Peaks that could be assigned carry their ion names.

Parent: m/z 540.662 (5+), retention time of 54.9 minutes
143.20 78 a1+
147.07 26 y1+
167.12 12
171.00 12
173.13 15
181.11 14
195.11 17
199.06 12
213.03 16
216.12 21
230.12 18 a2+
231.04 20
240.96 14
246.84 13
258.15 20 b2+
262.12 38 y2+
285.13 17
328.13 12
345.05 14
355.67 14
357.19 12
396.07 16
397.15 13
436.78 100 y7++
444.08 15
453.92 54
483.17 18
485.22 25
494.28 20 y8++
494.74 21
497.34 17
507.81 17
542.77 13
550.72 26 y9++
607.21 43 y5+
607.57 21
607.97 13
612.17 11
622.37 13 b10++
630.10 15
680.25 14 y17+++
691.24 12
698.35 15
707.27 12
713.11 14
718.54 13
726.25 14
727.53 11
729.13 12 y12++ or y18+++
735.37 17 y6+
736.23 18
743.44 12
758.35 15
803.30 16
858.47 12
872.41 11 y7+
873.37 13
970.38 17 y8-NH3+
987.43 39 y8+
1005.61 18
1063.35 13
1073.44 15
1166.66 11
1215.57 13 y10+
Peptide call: [Carbamidomethyl]-LSQEFHSLEDKLDLDHKSEEDK (more likely than not, 80%); another sequence or form (less likely, 20%)
Neutral mass: 2698.274 Da

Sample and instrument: Proteolysis: trypsin. Fragmentation method: HCD. Fragment tolerance: 0.5 m/z.